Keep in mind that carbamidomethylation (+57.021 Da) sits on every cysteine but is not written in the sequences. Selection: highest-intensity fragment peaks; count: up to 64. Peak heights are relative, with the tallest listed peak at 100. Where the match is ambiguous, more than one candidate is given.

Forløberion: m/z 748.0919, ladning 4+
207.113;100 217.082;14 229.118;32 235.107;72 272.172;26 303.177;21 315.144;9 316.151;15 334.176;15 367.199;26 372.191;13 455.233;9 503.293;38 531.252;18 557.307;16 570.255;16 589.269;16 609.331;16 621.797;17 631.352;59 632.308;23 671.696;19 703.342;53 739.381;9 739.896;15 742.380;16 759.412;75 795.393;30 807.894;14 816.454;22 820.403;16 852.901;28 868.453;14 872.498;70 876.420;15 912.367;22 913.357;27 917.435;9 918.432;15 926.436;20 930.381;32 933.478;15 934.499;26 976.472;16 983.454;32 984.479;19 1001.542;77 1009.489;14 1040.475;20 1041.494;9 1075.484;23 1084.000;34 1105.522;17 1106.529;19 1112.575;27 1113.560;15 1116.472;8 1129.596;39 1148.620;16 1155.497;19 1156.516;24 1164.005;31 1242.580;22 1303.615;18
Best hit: AYVESICSNNFDSFLHETHENKYGK
Est. probability: 99%
PTMs: only the fixed ones | Elemental formula: C131H189N35O44S | Monoisotopic mass: 2988.3348 Da | Intensity explained: 36% | Taxon: Homo sapiens | Order not fixed by the main ion series: A1-Y2, E4-I6, S13-L15, T18-E20, N21-K22, Y23-K25
Annotation:
207.113	a2
235.107	b2
1084.000	y18^2
983.454	y16^2
1164.005	y19^2
795.393	y13^2
852.901	y14^2
367.199	y3
1075.484	y18-17^2
1242.580	y10
1040.475	y17^2
926.436	y15^2
1106.529	y9 M+1
1155.497	y19-17^2
621.797	y10^2
1105.522	y9
976.472	y8
609.331	y5
334.176	b3
316.151	int VES
917.435	y15-18^2

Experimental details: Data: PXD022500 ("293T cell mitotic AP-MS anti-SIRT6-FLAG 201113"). Sample source (organism): Homo sapiens. The proteins had been digested by trypsin. Measured on Q Exactive HF (HCD).